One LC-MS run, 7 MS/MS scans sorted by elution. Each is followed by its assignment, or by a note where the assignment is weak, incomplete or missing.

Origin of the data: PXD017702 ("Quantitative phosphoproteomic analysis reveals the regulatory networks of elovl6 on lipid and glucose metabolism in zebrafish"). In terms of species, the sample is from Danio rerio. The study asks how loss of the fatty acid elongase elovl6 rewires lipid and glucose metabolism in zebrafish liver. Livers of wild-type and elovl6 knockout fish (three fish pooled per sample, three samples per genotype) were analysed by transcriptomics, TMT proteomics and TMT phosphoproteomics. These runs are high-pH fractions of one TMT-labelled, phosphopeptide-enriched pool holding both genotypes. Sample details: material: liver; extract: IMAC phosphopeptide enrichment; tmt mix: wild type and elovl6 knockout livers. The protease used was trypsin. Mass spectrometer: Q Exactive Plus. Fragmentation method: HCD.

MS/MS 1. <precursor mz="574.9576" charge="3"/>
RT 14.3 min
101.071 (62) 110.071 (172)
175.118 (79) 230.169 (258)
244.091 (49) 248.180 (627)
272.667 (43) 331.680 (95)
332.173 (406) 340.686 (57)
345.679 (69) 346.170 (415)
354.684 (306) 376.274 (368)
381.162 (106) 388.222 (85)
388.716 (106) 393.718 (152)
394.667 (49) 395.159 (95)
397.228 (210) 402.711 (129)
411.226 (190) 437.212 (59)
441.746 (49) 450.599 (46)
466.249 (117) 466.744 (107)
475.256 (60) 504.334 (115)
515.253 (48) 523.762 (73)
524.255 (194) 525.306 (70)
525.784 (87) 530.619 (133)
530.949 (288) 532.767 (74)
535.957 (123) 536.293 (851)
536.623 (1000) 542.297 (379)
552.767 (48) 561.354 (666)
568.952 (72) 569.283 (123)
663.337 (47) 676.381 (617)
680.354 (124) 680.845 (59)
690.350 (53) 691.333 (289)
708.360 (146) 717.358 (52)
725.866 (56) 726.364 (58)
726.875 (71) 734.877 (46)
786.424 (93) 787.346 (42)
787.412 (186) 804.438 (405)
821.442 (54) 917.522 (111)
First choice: [+229.1629]-QSS[+79.9663]GHIQDGQK[+229.1629], uncertain or [+229.1629]-QS[+79.9663]SGHIQDGQK[+229.1629], uncertain
The fragments leave the site open.
Peak annotations for the leading candidate:
| m/z | ion |
|---|---|
| 376.274 | y(1) |
| 504.334 | y(2) |
| 561.354 | y(3) |
| 676.381 | y(4) |
| 804.438 | y(5) |
| 917.522 | y(6) |
| 272.667 | y(3)-NH3^2 |
| 786.424 | y(5)-H2O |
| 787.412 | y(5)-NH3 |
| 393.718 | y(5)-H2O^2 |
| 708.360 | b(5)-H3PO4 |
| 354.684 | b(5)-H3PO4^2 |
| 394.667 | b(5)-H2O^2 |
| 395.159 | b(5)-NH3^2 |
| 821.442 | b(6)-H3PO4 |
| 411.226 | b(6)-H3PO4^2 |
| 475.256 | b(7)-H3PO4^2 |
| 532.767 | b(8)-H3PO4^2 |
| 542.297 | parent-H3PO4^3 |
| 568.952 | parent-H2O^3 |
| 569.283 | parent-NH3^3 |
| 244.091 | int QD |
| 101.071 | imm. Q |
| 110.071 | imm. H |
| 230.169 | intact tag |

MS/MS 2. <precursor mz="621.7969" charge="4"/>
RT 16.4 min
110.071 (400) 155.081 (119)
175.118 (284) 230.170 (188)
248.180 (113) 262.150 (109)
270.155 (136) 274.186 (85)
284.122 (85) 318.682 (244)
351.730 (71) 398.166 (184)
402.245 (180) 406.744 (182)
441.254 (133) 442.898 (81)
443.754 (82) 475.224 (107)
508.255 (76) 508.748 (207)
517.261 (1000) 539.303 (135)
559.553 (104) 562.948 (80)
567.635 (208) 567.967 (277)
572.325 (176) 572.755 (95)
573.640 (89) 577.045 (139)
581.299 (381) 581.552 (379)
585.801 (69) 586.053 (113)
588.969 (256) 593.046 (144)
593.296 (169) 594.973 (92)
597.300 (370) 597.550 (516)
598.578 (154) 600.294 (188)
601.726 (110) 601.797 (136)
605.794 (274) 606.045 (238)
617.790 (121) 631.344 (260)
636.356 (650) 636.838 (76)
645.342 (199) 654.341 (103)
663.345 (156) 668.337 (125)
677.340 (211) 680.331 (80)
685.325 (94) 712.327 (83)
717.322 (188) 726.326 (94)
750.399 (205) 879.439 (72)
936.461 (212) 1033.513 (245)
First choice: [+229.1629]-PTLRDS[+79.9663]TM[+15.9949]SHPGENPHQVR, probable or [+229.1629]-PTLRDSTM[+15.9949]S[+79.9663]HPGENPHQVR, outside chance
The fragments leave the site open.
PTMs: a TMT 6/10/11-plex tag on the N-terminus, phosphorylation on S6 and oxidation on M8
Precursor mass error: +0.2 ppm
Peak annotations for the leading candidate:
| m/z | ion |
|---|---|
| 175.118 | y(1) |
| 274.186 | y(2) |
| 402.245 | y(3) |
| 539.303 | y(4) |
| 270.155 | y(4)^2 |
| 636.356 | y(5) |
| 318.682 | y(5)^2 |
| 750.399 | y(6) |
| 879.439 | y(7) |
| 936.461 | y(8) |
| 1033.513 | y(9) |
| 517.261 | y(9)^2 |
| 406.744 | b(5)^2 |
| 726.326 | b(10)^2 |
| 508.255 | y(9)-H2O^2 |
| 508.748 | y(9)-NH3^2 |
| 441.254 | b(6)-H3PO4^2 |
| 677.340 | b(10)-H3PO4^2 |
| 717.322 | b(10)-H2O^2 |
| 597.300 | parent-H3PO4^4 |
| 605.794 | parent-CH4SO^4 |
| 155.081 | int PG |
| 284.122 | int PGE |
| 398.166 | int PGEN |
| 110.071 | imm. H |
| 230.170 | intact tag |
| 597.550 | parent-H3PO4^4 13C |
| 606.045 | parent-CH4SO^4 13C |

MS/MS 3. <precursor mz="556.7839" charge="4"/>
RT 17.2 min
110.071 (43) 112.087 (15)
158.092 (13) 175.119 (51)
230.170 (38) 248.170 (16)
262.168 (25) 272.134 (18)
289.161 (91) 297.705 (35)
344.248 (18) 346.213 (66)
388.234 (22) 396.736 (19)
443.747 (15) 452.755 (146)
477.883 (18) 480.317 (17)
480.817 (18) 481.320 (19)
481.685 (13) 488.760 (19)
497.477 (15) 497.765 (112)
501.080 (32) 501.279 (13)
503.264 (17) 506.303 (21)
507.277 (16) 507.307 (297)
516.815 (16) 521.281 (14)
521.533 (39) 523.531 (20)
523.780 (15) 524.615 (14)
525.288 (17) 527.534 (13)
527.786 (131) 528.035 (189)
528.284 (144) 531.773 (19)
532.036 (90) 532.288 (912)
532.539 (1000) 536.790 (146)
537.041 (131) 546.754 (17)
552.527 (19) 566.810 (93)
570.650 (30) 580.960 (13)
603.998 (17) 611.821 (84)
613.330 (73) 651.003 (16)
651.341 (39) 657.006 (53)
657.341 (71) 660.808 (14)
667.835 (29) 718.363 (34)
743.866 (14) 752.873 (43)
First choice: [+229.1629]-RHVS[+79.9663]TSDIDEK[+229.1629]ENR, secure
PTMs: a TMT 6/10/11-plex tag on the N-terminus, phosphorylation on S4 and a TMT 6/10/11-plex tag on K11
Precursor mass error: +0.6 ppm
Peak annotations:
| m/z | ion |
|---|---|
| 175.119 | y(1) |
| 289.161 | y(2) |
| 388.234 | y(4)^2 |
| 452.755 | y(5)^2 |
| 566.810 | y(7)^2 |
| 667.835 | y(9)^2 |
| 718.363 | y(10)^2 |
| 262.168 | b(2)^2 |
| 546.754 | b(7)^2 |
| 660.808 | b(9)^2 |
| 158.092 | y(1)-NH3 |
| 272.134 | y(2)-NH3 |
| 443.747 | y(5)-H2O^2 |
| 752.873 | y(11)-H3PO4^2 |
| 506.303 | b(2)-NH3 |
| 346.213 | b(4)-H3PO4^2 |
| 396.736 | b(5)-H3PO4^2 |
| 497.765 | b(7)-H3PO4^2 |
| 611.821 | b(9)-H3PO4^2 |
| 532.288 | parent-H3PO4^4 |
| 552.527 | parent-NH3^4 |
| 110.071 | imm. H |
| 112.087 | imm. R-NH3 |
| 230.170 | intact tag |
| 532.539 | parent-H3PO4^4 13C |

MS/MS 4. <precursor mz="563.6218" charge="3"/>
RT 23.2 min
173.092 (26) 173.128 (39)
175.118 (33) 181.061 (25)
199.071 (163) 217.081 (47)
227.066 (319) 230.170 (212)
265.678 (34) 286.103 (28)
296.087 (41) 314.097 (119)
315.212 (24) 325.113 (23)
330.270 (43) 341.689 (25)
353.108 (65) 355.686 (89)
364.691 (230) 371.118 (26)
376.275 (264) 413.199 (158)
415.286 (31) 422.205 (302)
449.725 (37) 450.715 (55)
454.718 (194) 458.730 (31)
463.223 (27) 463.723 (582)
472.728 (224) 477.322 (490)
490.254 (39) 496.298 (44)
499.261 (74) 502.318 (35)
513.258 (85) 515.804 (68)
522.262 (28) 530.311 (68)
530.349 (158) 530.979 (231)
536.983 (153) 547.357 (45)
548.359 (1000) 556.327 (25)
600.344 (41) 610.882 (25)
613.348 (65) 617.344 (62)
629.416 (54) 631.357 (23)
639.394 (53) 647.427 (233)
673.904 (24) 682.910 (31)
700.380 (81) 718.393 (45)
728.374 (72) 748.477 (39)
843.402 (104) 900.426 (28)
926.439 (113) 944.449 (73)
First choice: [+42.0106]-S[+79.9663]DSGK[+229.1629]DTVATK[+229.1629], probable or [+42.0106]-SDS[+79.9663]GK[+229.1629]DTVATK[+229.1629], outside chance
The fragments leave the site open.
PTMs: acetylation on the N-terminus, phosphorylation on S1, a TMT 6/10/11-plex tag on K5 and a TMT 6/10/11-plex tag on K11
Precursor mass error: +0.0 ppm
Peak annotations for the leading candidate:
| m/z | ion |
|---|---|
| 376.275 | y(1) |
| 477.322 | y(2) |
| 548.359 | y(3) |
| 647.427 | y(4) |
| 748.477 | y(5) |
| 610.882 | y(7)^2 |
| 639.394 | y(8)^2 |
| 682.910 | y(9)^2 |
| 530.349 | y(3)-H2O |
| 265.678 | y(3)-H2O^2 |
| 629.416 | y(4)-H2O |
| 315.212 | y(4)-H2O^2 |
| 673.904 | y(9)-H2O^2 |
| 227.066 | b(2)-H3PO4 |
| 314.097 | b(3)-H3PO4 |
| 371.118 | b(4)-H3PO4 |
| 728.374 | b(5)-H3PO4 |
| 364.691 | b(5)-H3PO4^2 |
| 843.402 | b(6)-H3PO4 |
| 422.205 | b(6)-H3PO4^2 |
| 944.449 | b(7)-H3PO4 |
| 472.728 | b(7)-H3PO4^2 |
| 522.262 | b(8)-H3PO4^2 |
| 173.092 | int AT |
| 199.071 | int DT-H2O |
| 217.081 | int DT |
| 415.286 | int GK[+229.1629] |
| 502.318 | int SGK[+229.1629] |
| 530.311 | int GK[+229.1629]D |
| 617.344 | int DSGK[+229.1629] |
| 631.357 | int GK[+229.1629]DT |
| 230.170 | intact tag |

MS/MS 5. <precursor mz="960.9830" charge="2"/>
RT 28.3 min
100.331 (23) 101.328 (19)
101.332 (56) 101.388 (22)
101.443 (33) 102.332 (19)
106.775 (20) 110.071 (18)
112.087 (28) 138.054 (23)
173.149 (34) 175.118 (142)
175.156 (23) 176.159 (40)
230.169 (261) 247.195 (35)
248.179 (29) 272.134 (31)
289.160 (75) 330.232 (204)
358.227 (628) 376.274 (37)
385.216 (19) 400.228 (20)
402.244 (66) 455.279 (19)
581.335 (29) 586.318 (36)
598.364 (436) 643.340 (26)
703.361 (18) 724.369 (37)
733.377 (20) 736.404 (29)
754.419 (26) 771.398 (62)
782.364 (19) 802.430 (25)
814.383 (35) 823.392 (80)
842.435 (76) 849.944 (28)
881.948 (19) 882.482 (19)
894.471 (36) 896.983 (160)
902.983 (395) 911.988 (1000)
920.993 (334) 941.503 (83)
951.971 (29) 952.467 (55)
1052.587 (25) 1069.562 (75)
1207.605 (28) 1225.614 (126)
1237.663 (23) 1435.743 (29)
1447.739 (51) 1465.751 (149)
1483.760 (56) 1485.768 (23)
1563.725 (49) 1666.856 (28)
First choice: [+229.1629]-QPMGQAVQSS[+79.9663]PVLNR, probable or [+229.1629]-QPMGQAVQS[+79.9663]SPVLNR, outside chance
The fragments leave the site open.
PTMs: a TMT 6/10/11-plex tag on the N-terminus and phosphorylation on S10
Precursor mass error: +1.2 ppm
Peak annotations for the leading candidate:
| m/z | ion |
|---|---|
| 175.118 | y(1) |
| 289.160 | y(2) |
| 402.244 | y(3) |
| 598.364 | y(5) |
| 1563.725 | y(14) |
| 782.364 | y(14)^2 |
| 358.227 | b(1) |
| 455.279 | b(2) |
| 586.318 | b(3) |
| 643.340 | b(4) |
| 771.398 | b(5) |
| 842.435 | b(6) |
| 941.503 | b(7) |
| 1069.562 | b(8) |
| 272.134 | y(2)-NH3 |
| 385.216 | y(3)-NH3 |
| 581.335 | y(5)-NH3 |
| 754.419 | y(7)-H3PO4 |
| 882.482 | y(8)-H3PO4 |
| 1052.587 | y(10)-H3PO4 |
| 1237.663 | y(12)-H3PO4 |
| 1465.751 | y(14)-H3PO4 |
| 733.377 | y(14)-H3PO4^2 |
| 1225.614 | b(10)-H3PO4 |
| 330.232 | a(1) |
| 911.988 | parent-H3PO4^2 |
| 951.971 | parent-H2O^2 |
| 952.467 | parent-NH3^2 |
| 112.087 | imm. R-NH3 |
| 230.169 | intact tag |

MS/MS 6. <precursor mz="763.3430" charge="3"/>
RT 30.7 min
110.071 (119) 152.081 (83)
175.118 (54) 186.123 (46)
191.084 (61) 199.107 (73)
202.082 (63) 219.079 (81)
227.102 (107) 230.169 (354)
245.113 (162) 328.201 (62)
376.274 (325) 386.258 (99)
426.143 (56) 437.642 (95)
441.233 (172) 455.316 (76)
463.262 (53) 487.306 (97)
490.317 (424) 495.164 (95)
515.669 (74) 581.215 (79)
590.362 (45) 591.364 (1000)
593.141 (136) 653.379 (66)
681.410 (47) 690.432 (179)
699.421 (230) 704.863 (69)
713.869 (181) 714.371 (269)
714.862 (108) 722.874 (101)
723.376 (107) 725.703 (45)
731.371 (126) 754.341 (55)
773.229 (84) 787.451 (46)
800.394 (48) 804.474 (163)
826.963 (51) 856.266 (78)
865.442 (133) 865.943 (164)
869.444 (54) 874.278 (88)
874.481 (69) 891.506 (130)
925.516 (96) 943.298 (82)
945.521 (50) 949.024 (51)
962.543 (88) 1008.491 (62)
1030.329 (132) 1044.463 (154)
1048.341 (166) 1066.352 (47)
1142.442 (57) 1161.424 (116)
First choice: [+42.0106]-MDHS[+79.9663]PTTSSLM[+15.9949]ASNVTNK[+229.1629], secure
PTMs: acetylation on the N-terminus, phosphorylation on S4, oxidation on M11 and a TMT 6/10/11-plex tag on K18
Precursor mass error: +0.3 ppm
Peak annotations:
| m/z | ion |
|---|---|
| 376.274 | y(1) |
| 490.317 | y(2) |
| 591.364 | y(3) |
| 690.432 | y(4) |
| 804.474 | y(5) |
| 891.506 | y(6) |
| 962.543 | y(7) |
| 426.143 | b(3) |
| 593.141 | b(4) |
| 1066.352 | b(9) |
| 787.451 | y(5)-NH3 |
| 874.481 | y(6)-NH3 |
| 945.521 | y(7)-NH3 |
| 495.164 | b(4)-H3PO4 |
| 773.229 | b(6)-H2O |
| 874.278 | b(7)-H2O |
| 437.642 | b(7)-H2O^2 |
| 1048.341 | b(9)-H2O |
| 1161.424 | b(10)-H2O |
| 581.215 | b(10)-H2O^2 |
| 191.084 | int M[+15.9949]A-CO |
| 199.107 | int PT |
| 202.082 | int SN |
| 219.079 | int M[+15.9949]A |
| 110.071 | imm. H |
| 230.169 | intact tag |

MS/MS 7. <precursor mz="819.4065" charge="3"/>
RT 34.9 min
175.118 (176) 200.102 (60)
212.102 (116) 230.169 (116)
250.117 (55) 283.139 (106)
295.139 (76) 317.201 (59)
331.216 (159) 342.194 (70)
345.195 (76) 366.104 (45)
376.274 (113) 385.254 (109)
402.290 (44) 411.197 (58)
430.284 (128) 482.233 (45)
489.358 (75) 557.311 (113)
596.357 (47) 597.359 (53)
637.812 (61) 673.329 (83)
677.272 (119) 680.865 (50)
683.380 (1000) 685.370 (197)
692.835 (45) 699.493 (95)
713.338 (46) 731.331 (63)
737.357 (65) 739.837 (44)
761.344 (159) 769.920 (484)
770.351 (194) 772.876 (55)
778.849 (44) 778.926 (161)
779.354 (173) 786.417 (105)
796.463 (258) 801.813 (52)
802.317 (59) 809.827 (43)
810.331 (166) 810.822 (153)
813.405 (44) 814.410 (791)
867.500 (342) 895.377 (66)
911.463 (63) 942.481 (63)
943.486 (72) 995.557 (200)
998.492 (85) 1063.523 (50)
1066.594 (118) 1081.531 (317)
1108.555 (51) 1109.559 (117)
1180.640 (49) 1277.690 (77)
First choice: [+229.1629]-TPEQEPST[+79.9663]PNAQALPSNPLR, probable
PTMs: a TMT 6/10/11-plex tag on the N-terminus and phosphorylation on T8
Precursor mass error: +1.2 ppm
Peak annotations:
| m/z | ion |
|---|---|
| 175.118 | y(1) |
| 385.254 | y(3) |
| 683.380 | y(6) |
| 342.194 | y(6)^2 |
| 796.463 | y(7) |
| 867.500 | y(8) |
| 995.557 | y(9) |
| 1066.594 | y(10) |
| 1180.640 | y(11) |
| 1277.690 | y(12) |
| 331.216 | b(1) |
| 557.311 | b(3) |
| 685.370 | b(4) |
| 814.410 | b(5) |
| 911.463 | b(6) |
| 998.492 | b(7) |
| 680.865 | y(13)-H3PO4^2 |
| 1081.531 | b(8)-H3PO4 |
| 786.417 | a(5) |
| 813.405 | parent-H2O^3 |
| 200.102 | int AQ |
| 212.102 | int PN |
| 283.139 | int PNA |
| 366.104 | int PST[+79.9663] |
| 411.197 | int PNAQ |
| 482.233 | int PNAQA |
| 230.169 | intact tag |